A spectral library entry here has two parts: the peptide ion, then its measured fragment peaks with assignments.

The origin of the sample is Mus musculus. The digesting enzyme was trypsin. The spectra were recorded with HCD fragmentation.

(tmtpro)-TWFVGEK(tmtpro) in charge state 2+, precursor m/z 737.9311
'145.971': 0.020
'146.082': 0.034
'146.193': 0.016
'146.305': 0.017
'146.416': 0.023
'146.528': 0.018
'146.639': 0.021
'159.092': 0.019 "immonium W"
'176.160': 0.017
'178.167': 0.021
'230.171': 0.201
'232.177': 0.080
'233.181': 0.086
'248.194': 0.016
'305.215': 0.165 "intact tag"
'334.156': 0.017 "internal-WF"
'362.237': 0.062
'362.272': 0.021
'378.268': 0.069 "a1+"
'388.253': 0.042
'388.288': 0.048
'406.263': 0.453 "b1+"
'451.321': 0.308 "y1+"
'548.317': 0.017
'564.348': 0.089 "a2+"
'574.332': 0.060 "b2-H2O+"
'580.364': 0.121 "y2+"
'592.342': 0.287 "b2+"
'619.375': 0.015 "y3-H2O+"
'636.384': 0.018
'637.385': 0.829 "y3+"
'695.385': 0.019
'711.417': 0.165 "a3+"
'714.933': 0.016
'715.919': 0.041
'721.401': 0.024 "b3-H2O+"
'728.927': 0.186 "precursor-H2O++"
'810.484': 0.094 "a4+"
'838.480': 0.632 "b4+"
'883.523': 0.393 "y5+"
'895.502': 0.131 "b5+"
'909.466': 0.024
'914.483': 0.017
'996.550': 0.049 "a6+"
'1024.544': 0.298 "b6+"
'1042.555': 0.069
'1069.602': 0.427 "y6+"
'1154.581': 0.021
'1170.650': 0.177
'1227.679': 0.019
'1242.686': 0.077
'1245.696': 0.172
'1295.714': 0.031
'1296.708': 0.066
'1299.716': 0.053
'1301.725': 0.048
'1312.733': 0.066
'1313.724': 0.558
'1314.723': 1.000
'1316.733': 0.459
'1317.733': 0.678
'1319.741': 0.646
'1342.722': 0.017
'1343.722': 0.027
Estimated confidence: good